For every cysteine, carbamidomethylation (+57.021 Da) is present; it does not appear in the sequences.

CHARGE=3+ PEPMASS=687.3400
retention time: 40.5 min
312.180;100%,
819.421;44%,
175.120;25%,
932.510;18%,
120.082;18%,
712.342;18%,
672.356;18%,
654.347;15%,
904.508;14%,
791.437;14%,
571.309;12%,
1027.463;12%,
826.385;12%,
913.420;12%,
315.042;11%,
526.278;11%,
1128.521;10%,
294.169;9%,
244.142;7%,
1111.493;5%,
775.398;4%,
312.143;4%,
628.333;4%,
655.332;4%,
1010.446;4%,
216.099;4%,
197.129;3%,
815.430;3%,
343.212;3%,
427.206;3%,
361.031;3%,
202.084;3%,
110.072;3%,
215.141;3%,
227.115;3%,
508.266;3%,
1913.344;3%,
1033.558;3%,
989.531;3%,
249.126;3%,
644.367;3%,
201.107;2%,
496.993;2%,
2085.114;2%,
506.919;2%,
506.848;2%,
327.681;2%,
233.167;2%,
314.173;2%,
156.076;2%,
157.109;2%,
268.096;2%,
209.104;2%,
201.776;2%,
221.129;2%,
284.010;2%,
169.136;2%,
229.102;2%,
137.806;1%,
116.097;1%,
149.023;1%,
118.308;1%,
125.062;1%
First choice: SRVPMTFITNSNGEVDHR
Confidence: high
Chemical formula: C86H138N28O29S | Mass error: +3.7 ppm | Backbone bonds with an ion: 14 of 17 | Protein: Zinc finger protein 281 (ZNF281, Q9Y2X9) | Organism: Homo sapiens | Residues whose order the peaks leave open: S1-R2, P4-M5, G13-E14
Assignments: y2 (312.180), b7 (819.421), y1 (175.120), b8 (932.510), imm. F (120.082), y6 (712.342), b6 (672.356), b6-H2O (654.347), b5 (571.309), y9 (1027.463), y7 (826.385), y8 (913.420), y4 (526.278), y10 (1128.521), y2-H2O (294.169), b2 (244.142), y10-NH3 (1111.493), b6-NH3 (655.332), y9-NH3 (1010.446), TN internal (216.099), VP internal (197.129), b3 (343.212), y3 (427.206), NS internal (202.084), imm. H (110.072), IT internal (215.141), b2-NH3 (227.115), y4-H2O (508.266), b9 (1033.558), TF internal (249.126), PM-CO internal (201.107), y1-H2O (157.109), TF-CO internal (221.129), VP-CO internal (169.136), PM internal (229.102)

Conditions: The specimen is from Homo sapiens. Fragmentation was done with HCD.